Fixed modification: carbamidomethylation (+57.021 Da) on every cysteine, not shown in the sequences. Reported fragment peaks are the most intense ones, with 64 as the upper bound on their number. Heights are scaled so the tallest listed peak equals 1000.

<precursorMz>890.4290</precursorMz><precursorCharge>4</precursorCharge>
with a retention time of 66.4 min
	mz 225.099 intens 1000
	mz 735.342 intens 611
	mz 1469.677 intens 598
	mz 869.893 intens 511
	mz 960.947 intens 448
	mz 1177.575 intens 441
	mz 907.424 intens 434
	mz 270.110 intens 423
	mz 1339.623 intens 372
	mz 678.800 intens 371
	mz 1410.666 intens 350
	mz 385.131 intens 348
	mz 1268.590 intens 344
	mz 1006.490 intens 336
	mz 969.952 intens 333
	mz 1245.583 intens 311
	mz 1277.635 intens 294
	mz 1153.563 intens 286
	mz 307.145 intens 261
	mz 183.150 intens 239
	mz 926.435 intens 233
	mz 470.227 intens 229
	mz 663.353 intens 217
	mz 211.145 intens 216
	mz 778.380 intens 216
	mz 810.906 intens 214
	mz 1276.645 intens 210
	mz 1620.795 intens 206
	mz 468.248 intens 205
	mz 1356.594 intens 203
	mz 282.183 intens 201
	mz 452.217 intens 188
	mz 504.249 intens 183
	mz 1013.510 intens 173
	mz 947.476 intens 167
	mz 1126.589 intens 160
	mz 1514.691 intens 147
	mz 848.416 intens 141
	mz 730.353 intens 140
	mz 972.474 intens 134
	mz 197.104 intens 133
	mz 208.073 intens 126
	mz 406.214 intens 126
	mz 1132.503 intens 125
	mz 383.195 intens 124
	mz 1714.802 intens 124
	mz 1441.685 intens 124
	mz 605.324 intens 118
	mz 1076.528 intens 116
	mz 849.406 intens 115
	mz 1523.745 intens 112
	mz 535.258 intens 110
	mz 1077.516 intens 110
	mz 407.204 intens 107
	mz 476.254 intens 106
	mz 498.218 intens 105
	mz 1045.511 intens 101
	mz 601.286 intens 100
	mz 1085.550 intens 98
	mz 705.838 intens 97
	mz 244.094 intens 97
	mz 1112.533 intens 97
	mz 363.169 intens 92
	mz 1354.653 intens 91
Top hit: SHCLTEVERDELPGDLSPLAADFVEDKEVCK [very strong]
Molecular formula: C151H240N40O55S2 | Calculated monoisotopic mass: 3557.6654 Da | Error: +6.0 ppm | Bond coverage: 20 of 30 | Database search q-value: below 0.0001 | Protein match: Albumin (ALB, A0A6J2DJK1) | Species: Zalophus californianus | Observed mass: 3557.687 Da | Order taken from the database: S1-H2, T5-E11, P13-D15, C30-K31
Explained peaks: 307.145 (y2), 406.214 (y3), 535.258 (y4), 663.353 (y5), 778.380 (y6), 907.424 (y7), 1006.490 (y8), 1153.563 (y9), 1268.590 (y10), 1339.623 (y11), 1410.666 (y12), 705.838 (y12^2), 1523.745 (y13), 1620.795 (y14), 810.906 (y14^2), 1045.511 (y19^2), 225.099 (b2), 385.131 (b3), 498.218 (b4), 1356.594 (b11), 678.800 (b11^2), 1469.677 (b12), 735.342 (b12^2), 869.893 (b15^2), 926.435 (b16^2), 969.952 (b17^2), 960.947 (b17-H2O^2), 197.104 (a2), 1441.685 (a12), 183.150 (internal-LP-CO), 211.145 (internal-LP), 270.110 (internal-PGD), 282.183 (internal-PLA), 383.195 (internal-LPGD), 468.248 (internal-PLAAD), 470.227 (internal-PGDLS)

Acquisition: Sampled organism(s): Zalophus californianus. Peptides were produced with trypsin as the protease. Mass spectrometer: Orbitrap Fusion Lumos.